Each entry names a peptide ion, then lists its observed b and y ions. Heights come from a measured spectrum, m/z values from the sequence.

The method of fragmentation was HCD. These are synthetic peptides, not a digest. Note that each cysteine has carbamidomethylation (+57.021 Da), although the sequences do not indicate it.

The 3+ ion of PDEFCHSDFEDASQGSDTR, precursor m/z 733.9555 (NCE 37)
175.119	0.14 y1
213.087	0.33 b2
268.127	0.10 y5^2
276.167	1.00 y2
332.156	0.03 y6^2
342.130	0.21 b3
391.194	0.04 y3
393.647	0.03 b6^2
478.226	0.06 y4
489.198	0.06 b4
494.677	0.25 b8^2
535.247	0.41 y5
568.211	0.03 b9^2
632.732	0.03 b10^2
649.229	0.05 b5
663.306	0.13 y6
690.246	0.08 b11^2
750.338	0.27 y7
786.288	0.04 b6
821.375	0.15 y8
936.402	0.11 y9
988.346	0.06 b8
1065.444	0.05 y10
1212.513	0.04 y11
1264.458	0.03 b10
1327.540	0.03 y12
1414.572	0.04 y13

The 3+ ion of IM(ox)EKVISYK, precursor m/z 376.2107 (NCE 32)
147.113	0.92 y1
199.108	0.01 y3^2
255.650	0.02 y4^2
259.636	0.01 b4^2
261.127	0.21 b2
309.170	0.02 b5^2
310.176	0.56 y2
365.712	0.01 b6^2
369.231	0.07 y6^2
390.169	0.12 b3
397.208	1.00 y3
409.228	0.01 b7^2
433.753	0.02 y7^2
507.270	0.23 y8^2
510.292	0.49 y4
518.264	0.07 b4
609.361	0.36 y5
617.333	0.13 b5
737.456	0.15 y6
866.498	0.04 y7

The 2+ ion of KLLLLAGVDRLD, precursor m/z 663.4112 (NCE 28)
134.045	0.01 y1
242.186	0.22 b2
247.129	0.02 y2
355.270	0.34 b3
403.230	0.13 y3
429.738	0.01 y8^2
468.354	0.43 b4
486.280	0.01 y9^2
518.257	0.10 y4
540.350	0.15 b10^2
542.822	0.01 y10^2
581.438	0.42 b5
596.892	0.23 b11^2
599.364	0.01 y11^2
617.325	0.08 y5
652.476	0.34 b6
674.347	0.85 y6
709.497	0.04 b7
745.384	1.00 y7
808.565	0.04 b8
858.468	0.72 y8
923.592	0.04 b9
971.552	0.44 y9
1084.636	0.47 y10
1197.720	0.19 y11

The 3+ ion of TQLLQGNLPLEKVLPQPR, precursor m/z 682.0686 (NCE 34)
175.119	0.19 y1
230.114	1.00 b2
272.172	0.12 y2
343.198	0.36 b3
456.282	0.05 b4
483.790	0.02 y8^2
497.283	0.45 y4
588.859	0.31 y10^2
610.367	0.24 y5
645.401	0.04 y11^2
709.436	0.19 y6
730.933	0.16 y13^2
794.962	0.10 y14^2
837.531	0.15 y7
851.504	0.11 y15^2
908.046	0.06 y16^2
966.573	0.10 y8
1079.657	0.04 y9
1176.710	0.51 y10
1289.794	0.04 y11

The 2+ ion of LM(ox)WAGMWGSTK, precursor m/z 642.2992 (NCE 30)
147.113	0.04 y1
248.160	0.03 y2
261.127	0.36 b2
335.193	0.03 y3
392.214	0.13 y4
447.206	0.10 b3
512.239	0.01 y9^2
518.243	0.02 b4
578.293	0.14 y5
585.757	0.07 y10^2
706.305	0.01 b6
709.334	0.05 y6
766.355	0.40 y7
837.392	0.40 y8
1023.472	1.00 y9
1170.507	0.03 y10

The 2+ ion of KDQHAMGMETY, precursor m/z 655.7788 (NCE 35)
182.081	1.00 y1
244.129	0.08 b2
283.129	0.80 y2
290.646	0.04 b5^2
356.166	0.04 b6^2
372.188	0.06 b3
384.677	0.38 b7^2
450.197	0.20 b8^2
509.247	0.29 b4
514.718	0.26 b9^2
565.242	0.11 b10^2
580.284	0.27 b5
711.324	0.24 b6
768.346	0.25 b7
899.386	0.29 b8
939.370	0.02 y8
1028.429	0.27 b9
1129.476	0.05 b10
1182.455	0.01 y10